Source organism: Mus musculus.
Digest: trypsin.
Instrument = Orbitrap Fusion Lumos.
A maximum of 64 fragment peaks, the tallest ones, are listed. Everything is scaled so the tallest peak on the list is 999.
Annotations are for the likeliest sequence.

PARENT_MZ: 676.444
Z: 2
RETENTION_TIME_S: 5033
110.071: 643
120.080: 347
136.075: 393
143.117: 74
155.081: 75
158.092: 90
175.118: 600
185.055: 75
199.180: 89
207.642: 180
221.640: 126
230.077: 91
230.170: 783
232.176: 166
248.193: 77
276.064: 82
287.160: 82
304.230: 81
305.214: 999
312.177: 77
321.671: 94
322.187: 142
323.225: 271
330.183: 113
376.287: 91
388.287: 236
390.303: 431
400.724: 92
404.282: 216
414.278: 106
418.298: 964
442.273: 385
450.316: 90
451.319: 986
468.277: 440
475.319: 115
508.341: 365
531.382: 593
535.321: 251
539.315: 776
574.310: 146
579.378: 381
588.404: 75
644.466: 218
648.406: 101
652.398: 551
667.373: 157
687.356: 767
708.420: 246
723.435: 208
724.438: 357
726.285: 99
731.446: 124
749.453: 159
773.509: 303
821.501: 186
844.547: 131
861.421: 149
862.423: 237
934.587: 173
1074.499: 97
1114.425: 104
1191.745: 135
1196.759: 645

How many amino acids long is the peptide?
Its length is 7 residues.

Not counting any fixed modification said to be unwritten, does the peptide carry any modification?
Yes, the peptide has a TMTpro tag on the N-terminus and a TMTpro tag on K7.

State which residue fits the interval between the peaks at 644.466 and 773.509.
The spacing of 129.043 matches glutamate (E), whose residue mass is 129.043.

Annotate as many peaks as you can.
{"451.319": "y1", "508.341": "y2", "579.378": "y3", "708.420": "y4", "821.501": "y5", "934.587": "y6", "418.298": "b1", "531.382": "b2", "644.466": "b3", "773.509": "b4", "844.547": "b5", "390.303": "a1", "305.214": "cleaved tag"}

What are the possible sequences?
(tmtpro)-ILIEAGK(tmtpro) [very high, 99%]
Likely also present: (tmtpro)-YAIAVNDLGTEYVHR, charge 3, m/z 675.70; its peaks: y1 175.118, y2 312.177, b2 539.315, y4 574.310, b3 652.398, b4 723.435, y7 861.421